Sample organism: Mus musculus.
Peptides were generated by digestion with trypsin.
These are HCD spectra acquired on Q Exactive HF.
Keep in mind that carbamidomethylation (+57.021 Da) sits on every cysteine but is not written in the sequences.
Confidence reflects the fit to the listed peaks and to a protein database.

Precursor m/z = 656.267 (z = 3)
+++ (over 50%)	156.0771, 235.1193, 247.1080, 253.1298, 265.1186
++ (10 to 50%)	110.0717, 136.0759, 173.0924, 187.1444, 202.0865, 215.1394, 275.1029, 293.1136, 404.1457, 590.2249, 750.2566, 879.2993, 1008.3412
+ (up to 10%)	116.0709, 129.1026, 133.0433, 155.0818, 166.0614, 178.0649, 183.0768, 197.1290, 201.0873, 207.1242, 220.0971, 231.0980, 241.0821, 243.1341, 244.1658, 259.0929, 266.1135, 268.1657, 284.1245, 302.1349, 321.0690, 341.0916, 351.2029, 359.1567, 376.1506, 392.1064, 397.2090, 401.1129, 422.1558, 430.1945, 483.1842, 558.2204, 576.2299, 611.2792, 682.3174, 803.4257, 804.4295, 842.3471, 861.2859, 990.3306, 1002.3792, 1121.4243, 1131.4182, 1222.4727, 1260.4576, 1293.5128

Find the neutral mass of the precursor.
With 1.00728 as the proton mass, (m/z − 1.00728) × 3 = 1965.779 Da.

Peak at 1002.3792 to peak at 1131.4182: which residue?
The step is 129.0390; glutamate (E) has residue mass 129.0426 and matches it.

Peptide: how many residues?
16 amino acid residues.

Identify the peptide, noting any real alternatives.
EYEATLEECCAKDDPH [0.99]

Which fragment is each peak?
110.0717 H immonium | 133.0433 C(cam) immonium | 136.0759 Y immonium | 155.0818 internal AT-18 | 156.0771 y1 | 173.0924 internal AT | 183.0768 internal EA-18 | 187.1444 internal TL-28 | 197.1290 internal TL-18 | 201.0873 internal EA | 215.1394 internal TL | 231.0980 internal EE-28 | 235.1193 y2-18 | 241.0821 internal EE-18 | 243.1341 internal LE | 253.1298 y2 | 259.0929 internal EE | 265.1186 a2 | 275.1029 b2-18 | 284.1245 internal EAT-18 | 293.1136 b2 | 302.1349 internal EAT | 321.0690 internal CC | 359.1567 internal KDD | 392.1064 internal CCA | 404.1457 b3-18 | 422.1558 b3 | 430.1945 internal AKDD | 483.1842 y4 | 576.2299 b5-18 | 611.2792 y5 | 682.3174 y6 | 842.3471 y7 | 1002.3792 y8 | 1131.4182 y9 | 1260.4576 y10

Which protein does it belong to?
Albumin (ALB, P02769, Bos taurus), residues 375 to 390.